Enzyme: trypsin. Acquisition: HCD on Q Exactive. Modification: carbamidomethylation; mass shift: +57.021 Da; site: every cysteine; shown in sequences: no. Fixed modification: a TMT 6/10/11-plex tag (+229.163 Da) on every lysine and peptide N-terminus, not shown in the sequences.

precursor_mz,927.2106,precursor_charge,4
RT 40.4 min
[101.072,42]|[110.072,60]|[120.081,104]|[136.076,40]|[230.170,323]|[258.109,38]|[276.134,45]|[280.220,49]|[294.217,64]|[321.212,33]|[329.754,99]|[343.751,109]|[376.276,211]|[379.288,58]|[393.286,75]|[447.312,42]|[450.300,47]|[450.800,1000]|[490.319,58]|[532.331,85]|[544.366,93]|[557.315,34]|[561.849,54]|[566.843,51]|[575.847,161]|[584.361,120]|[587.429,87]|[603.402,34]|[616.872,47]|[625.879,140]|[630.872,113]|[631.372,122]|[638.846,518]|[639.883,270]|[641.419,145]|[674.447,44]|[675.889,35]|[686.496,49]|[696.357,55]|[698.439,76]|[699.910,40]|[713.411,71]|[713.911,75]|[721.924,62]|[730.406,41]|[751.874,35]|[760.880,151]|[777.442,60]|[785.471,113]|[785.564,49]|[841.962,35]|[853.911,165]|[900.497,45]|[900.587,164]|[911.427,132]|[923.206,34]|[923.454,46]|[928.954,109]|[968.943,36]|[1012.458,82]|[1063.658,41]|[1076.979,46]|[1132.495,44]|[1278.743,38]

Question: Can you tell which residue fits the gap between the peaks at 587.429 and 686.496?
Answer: The peaks are 99.067 apart, matching valine (V) with residue mass 99.068.

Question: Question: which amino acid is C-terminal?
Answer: Lysine [K].

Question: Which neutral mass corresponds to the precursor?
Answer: By the relation M = (m/z − 1.00728) × 4, M is 3704.813 Da.

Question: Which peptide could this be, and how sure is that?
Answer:
- KVVDYSQFQESDDADEDYGRDSGPPAK: 0.99

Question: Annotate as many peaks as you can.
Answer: y1 at 376.276; y2 at 447.312; y3 at 544.366; y4 at 641.419; y4(2+) at 321.212; y5 at 698.439; y6 at 785.471; y7 at 900.497; y9(2+) at 557.315; y10(2+) at 638.846; y11(2+) at 696.357; y12(2+) at 760.880; y14(2+) at 853.911; y15(2+) at 911.427; y16(2+) at 968.943; y17(2+) at 1012.458; y18(2+) at 1076.979; b1 at 587.429; b1(2+) at 294.217; b2 at 686.496; b2(2+) at 343.751; b3 at 785.564; b3(2+) at 393.286; b4 at 900.587; b4(2+) at 450.800; b5 at 1063.658; b5(2+) at 532.331; b6(2+) at 575.847; b7 at 1278.743; b8(2+) at 713.411; b9(2+) at 777.442; b10(2+) at 841.962; y12-H2O(2+) at 751.874; y19-NH3(2+) at 1132.495; b6-H2O(2+) at 566.843; b7-H2O(2+) at 630.872; internal QE at 258.109; internal QF at 276.134; immonium Q at 101.072; immonium F at 120.081; immonium Y at 136.076; intact tag at 230.170; b7-H2O(2+)+i at 631.372; b8(2+)+i at 713.911